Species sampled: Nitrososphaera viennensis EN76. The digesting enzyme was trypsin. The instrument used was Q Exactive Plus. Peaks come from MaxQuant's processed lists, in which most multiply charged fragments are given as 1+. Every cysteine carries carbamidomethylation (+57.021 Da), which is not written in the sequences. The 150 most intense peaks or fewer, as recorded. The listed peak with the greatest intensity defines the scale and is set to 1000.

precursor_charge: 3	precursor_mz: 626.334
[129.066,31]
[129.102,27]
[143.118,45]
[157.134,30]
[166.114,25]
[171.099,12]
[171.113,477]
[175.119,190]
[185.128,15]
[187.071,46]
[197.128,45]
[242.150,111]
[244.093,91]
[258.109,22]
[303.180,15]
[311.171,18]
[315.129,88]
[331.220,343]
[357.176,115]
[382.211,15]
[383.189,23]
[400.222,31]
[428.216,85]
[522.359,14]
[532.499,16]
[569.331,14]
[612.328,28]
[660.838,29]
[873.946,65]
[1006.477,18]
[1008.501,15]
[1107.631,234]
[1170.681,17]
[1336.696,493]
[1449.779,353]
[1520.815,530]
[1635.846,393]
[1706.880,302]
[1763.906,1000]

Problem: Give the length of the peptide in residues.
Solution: 17 amino acid residues.

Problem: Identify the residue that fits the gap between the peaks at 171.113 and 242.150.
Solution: The interval measures 71.037 and matches alanine (A), residue mass 71.037.

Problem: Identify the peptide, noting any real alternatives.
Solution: LGADAINDVTGLKYDRR
Certainty: confident

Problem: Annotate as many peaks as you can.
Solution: 129.07 is int(GA); 143.12 is a2; 157.13 is int(AI-CO); 166.11 is y2^2+; 171.11 is b2; 175.12 is y1; 185.13 is int(AI); 187.07 is int(AD); 242.15 is b3; 244.09 is int(GAD); 258.11 is int(ADA); 315.13 is int(GADA); 331.22 is y2; 357.18 is b4; 400.22 is a5; 428.22 is b5; 873.95 is y16-NH3^2+; 1107.63 is y9; 1336.70 is y11; 1449.78 is y12; 1520.82 is y13; 1635.85 is y14; 1706.88 is y15; 1763.91 is y16